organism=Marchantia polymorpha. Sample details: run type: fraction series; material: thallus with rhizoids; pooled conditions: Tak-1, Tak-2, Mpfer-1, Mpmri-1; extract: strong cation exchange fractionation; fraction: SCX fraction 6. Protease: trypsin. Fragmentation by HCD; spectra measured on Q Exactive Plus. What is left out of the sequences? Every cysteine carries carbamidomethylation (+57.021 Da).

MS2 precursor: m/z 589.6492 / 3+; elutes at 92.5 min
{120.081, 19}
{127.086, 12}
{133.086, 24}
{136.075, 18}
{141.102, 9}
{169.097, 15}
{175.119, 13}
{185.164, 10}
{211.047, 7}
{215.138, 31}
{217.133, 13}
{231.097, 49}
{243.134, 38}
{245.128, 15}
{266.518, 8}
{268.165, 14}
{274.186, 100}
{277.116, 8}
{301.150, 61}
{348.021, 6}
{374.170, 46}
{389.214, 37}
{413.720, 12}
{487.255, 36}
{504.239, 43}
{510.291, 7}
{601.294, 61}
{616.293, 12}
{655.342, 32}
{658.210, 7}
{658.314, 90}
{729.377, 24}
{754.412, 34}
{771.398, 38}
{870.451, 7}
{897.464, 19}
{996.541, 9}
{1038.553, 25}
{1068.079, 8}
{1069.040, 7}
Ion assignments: 274.186 -> y2, 658.314 -> y6, 601.294 -> y5, 301.150 -> y5 2+, 374.170 -> int EPF, 504.239 -> y4, 243.134 -> b2, 771.398 -> y7, 389.214 -> y3, 487.255 -> b4, 655.342 -> int PFELPA, 215.138 -> a2, 1038.553 -> y10, 729.377 -> b6, 120.081 -> imm F, 897.464 -> b8, 169.097 -> int PA, 245.128 -> int PF, 268.165 -> int PAV, 175.119 -> y1, 217.133 -> int PF-CO, 616.293 -> b5, 141.102 -> int PA-CO, 996.541 -> b9, 277.116 -> int FE
Possible peptides:
* IEPFELPAVLGPN[+0.9840]DVR (prob. 0.99)
Elemental formula: C81H127N19O25
Calculated monoisotopic mass: 1765.9251 Da
Precursor error: +0.4 ppm
Bond coverage: 12 of 15
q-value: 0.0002
Protein: Enoyl reductase (ER) domain-containing protein (AXG93_2528s2020, A0A176WPT1)
Residues the ladder does not order: I1-E2, P3-F4, P7-A8